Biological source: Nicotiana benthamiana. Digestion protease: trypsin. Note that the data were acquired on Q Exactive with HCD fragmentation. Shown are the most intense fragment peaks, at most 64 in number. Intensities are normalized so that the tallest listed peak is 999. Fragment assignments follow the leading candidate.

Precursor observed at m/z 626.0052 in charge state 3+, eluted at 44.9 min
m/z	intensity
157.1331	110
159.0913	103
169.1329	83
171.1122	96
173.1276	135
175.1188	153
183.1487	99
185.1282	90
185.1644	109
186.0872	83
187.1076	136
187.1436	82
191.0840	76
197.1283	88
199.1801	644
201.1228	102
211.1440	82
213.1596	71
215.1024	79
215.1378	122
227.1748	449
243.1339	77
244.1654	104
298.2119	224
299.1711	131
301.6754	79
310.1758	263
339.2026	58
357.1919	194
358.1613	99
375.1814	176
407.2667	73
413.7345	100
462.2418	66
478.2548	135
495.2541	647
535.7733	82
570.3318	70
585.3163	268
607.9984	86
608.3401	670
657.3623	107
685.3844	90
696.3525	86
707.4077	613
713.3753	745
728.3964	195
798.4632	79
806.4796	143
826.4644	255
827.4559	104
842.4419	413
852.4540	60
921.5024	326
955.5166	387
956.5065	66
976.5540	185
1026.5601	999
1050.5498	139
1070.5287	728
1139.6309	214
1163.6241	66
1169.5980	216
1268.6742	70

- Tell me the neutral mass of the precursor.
  It comes to 1874.994 Da, via (m/z − 1.00728) × 3.

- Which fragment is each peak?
  y2 +YK at 310.1758, y4 +GQ at 495.2541, y5 +L at 608.3401, y6 +V at 707.4077, y7 +V at 806.4796, y8 +D at 921.5024, y9 +E at 1050.5498, y10 +L at 1163.6241, b3 +SMR at 375.1814, b5 +PL at 585.3163, b6 +Q at 713.3753, b6++ at 357.1919, b7 +L at 826.4644, b7++ at 413.7345, b8++ +E at 478.2548, b9 +D at 1070.5287, b9++ at 535.7733, b10 +V at 1169.5980, b11 +V at 1268.6742, b6-NH3 at 696.3525, a2 at 191.0840, a6 at 685.3844, a7 at 798.4632, internal LG at 171.1122, internal PL-CO at 183.1487, internal VL-CO at 185.1644, internal GQ at 186.0872, internal DV-CO at 187.1076, internal PL at 211.1440, internal VL at 213.1596, internal DV at 215.1024, internal LE-CO at 215.1378, internal LE at 243.1339, internal LGQ at 299.1711, internal PLQ at 339.2026, internal LED at 358.1613

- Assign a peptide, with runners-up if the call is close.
  SMRPLQLEDVVLGQYK
Match confidence: very strong
Looks chimeric with: ILALNASYFLK/2 at m/z 626.87, with b2 at 227.1748, b3 at 298.2119, y3 at 407.2667, y4 at 570.3318, y5 at 657.3623, y6 at 728.3964, y7 at 842.4419, y9 at 1026.5601